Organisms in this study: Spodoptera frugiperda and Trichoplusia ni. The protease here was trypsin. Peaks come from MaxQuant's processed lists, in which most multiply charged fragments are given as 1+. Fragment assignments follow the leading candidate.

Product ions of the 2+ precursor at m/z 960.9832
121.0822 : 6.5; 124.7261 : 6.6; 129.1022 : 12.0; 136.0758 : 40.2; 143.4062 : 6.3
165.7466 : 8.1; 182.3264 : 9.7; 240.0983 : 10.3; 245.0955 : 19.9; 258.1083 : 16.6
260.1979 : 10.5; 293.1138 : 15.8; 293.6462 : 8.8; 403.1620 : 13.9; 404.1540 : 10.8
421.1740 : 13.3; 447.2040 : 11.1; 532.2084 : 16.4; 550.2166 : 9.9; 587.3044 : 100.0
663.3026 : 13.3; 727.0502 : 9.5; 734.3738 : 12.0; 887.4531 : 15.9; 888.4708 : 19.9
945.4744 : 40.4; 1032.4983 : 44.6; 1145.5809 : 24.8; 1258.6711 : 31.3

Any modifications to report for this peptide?
Yes. Modification(s): deamidation on N13.

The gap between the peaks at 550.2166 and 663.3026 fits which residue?
It works out to 113.0860, which fits leucine or isoleucine (L/I) (residue mass 113.0841).

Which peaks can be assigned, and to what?
587.30 [y5], 1032.50 [y9], 945.47 [y8], 136.08 [immonium Y], 1258.67 [y11], 1145.58 [y10], 258.11 [b2], 532.21 [b4-H2O], 887.45 [y15-H2O++], 293.11 [int. YE], 403.16 [b3-H2O], 421.17 [b3], 663.30 [b5], 734.37 [y6], 129.10 [y1-H2O], 260.20 [y2], 240.10 [b2-H2O], 550.22 [b4]

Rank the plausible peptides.
EQYELLISPNFPN[Deamidated]DIK
Estimated confidence: fairly confident, 95%

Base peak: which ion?
The peak at m/z 587.3044 is the ion y5, which here means the last 5 residues (PNDIK), charge 1+.

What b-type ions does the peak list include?
b2, b3, b4 and b5.